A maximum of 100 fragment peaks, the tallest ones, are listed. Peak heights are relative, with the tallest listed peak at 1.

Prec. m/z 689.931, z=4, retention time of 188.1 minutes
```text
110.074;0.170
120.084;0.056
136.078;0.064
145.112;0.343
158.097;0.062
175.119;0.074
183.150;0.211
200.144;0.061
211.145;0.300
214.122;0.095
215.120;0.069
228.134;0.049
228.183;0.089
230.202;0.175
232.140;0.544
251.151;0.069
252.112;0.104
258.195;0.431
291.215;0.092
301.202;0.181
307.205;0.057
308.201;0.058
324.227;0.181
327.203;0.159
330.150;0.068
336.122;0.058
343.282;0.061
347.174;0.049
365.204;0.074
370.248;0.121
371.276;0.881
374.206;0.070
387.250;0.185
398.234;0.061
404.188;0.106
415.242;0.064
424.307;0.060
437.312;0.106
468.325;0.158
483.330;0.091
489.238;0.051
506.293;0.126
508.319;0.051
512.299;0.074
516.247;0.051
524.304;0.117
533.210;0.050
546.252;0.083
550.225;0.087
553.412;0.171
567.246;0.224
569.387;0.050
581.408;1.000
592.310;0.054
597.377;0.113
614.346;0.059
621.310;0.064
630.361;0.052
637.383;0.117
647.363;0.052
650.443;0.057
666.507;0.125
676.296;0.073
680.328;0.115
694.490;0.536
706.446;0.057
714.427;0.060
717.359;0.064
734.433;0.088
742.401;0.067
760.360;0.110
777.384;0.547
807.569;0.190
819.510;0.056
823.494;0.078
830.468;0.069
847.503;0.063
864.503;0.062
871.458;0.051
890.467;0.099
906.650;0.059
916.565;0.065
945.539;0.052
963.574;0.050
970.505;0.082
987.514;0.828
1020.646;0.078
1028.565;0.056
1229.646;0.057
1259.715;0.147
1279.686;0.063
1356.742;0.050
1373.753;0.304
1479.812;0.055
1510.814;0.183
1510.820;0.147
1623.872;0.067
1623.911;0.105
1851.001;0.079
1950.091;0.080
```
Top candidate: [+144.1021]-LIPLIIVNILHNK[+144.1021]PLPIYGDGR, probability 70%; alternatively [+144.1021]-LIPLIIVNILHNK[+144.1021]PLPLYGDGR, probability 20%
The sequence fits with Ile and with Leu.
Observed mass: 2755.695 Da
Explained peaks for the first candidate:
- 175.119: y1
- 232.140: y2
- 404.188: y4
- 567.246: y5
- 680.328: y6
- 777.384: y7
- 890.467: y8
- 987.514: y9
- 1259.715: y10
- 630.361: y10++
- 1373.753: y11
- 1510.820: y12
- 1623.911: y13
- 1851.001: y15
- 1950.091: y16
- 258.195: b1
- 371.276: b2
- 468.325: b3
- 581.408: b4
- 694.490: b5
- 807.569: b6
- 906.650: b7
- 550.225: y5-NH3
- 760.360: y7-NH3
- 970.505: y9-NH3
- 1356.742: y11-NH3
- 230.202: a1
- 343.282: a2
- 553.412: a4
- 211.145: IP internal
- 228.134: NI internal
- 324.227: IPL internal
- 327.203: IVN internal
- 374.206: PIY internal
- 437.312: IPLI internal
- 524.304: HNK[+144.1021] internal
- 546.252: PIYGD internal
- 597.377: NK[+144.1021]PL internal
- 637.383: LHNK[+144.1021] internal
- 110.074: imm H
- 136.078: imm Y

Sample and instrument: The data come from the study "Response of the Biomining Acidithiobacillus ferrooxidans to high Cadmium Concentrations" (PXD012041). Sample source (organism): Acidithiobacillus ferrooxidans ATCC 53993. Recorded for this sample: strain: ATCC 53993; material: cells; itraq mix: control (114), adapted to 100 mM CdSO4 (115), 60 min shock in 75 mM CdSO4 (116). The digesting enzyme was trypsin. The instrument was TripleTOF 5600.